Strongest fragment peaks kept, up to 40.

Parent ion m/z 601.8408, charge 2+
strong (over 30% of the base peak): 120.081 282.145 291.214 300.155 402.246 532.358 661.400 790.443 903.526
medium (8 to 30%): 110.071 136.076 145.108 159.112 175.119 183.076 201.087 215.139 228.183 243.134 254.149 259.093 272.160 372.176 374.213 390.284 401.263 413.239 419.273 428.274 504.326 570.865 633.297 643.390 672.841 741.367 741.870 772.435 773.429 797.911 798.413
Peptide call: [+42.0106]-ASVLEELQK[+144.1021] (prob. 0.99)
Elemental formula: C50[13C]3H91N12[15N]O18
Calculated monoisotopic mass: 1201.6676 Da
Share of listed intensity explained: 70%
Backbone bonds with an ion: 7 of 8
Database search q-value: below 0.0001
Protein: Calcyclin-binding protein (Cacybp, Q9CXW3)
Protein positions: 2-10
Neutral mass: 1201.667 Da
Interpreted peaks: 145.11 is cleaved tag, 183.08 is b2-H2O, 201.09 is b2, 215.14 is internal-LE-CO, 243.13 is internal-LE, 259.09 is internal-EE, 272.16 is a3, 282.15 is b3-H2O, 291.21 is y1, 300.16 is b3, 372.18 is internal-LEE, 401.26 is y2-H2O, 402.25 is y2-NH3, 413.24 is b4, 419.27 is y2, 532.36 is y3, 643.39 is y4-H2O, 661.40 is y4, 772.44 is y5-H2O, 790.44 is y5, 903.53 is y6

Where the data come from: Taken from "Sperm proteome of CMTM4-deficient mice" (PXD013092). The sample originates from Mus musculus. Recorded for this sample: material: sperm; itraq mix: Cmtm4 knockout and wild type. Digest: trypsin. Spectra from Q Exactive.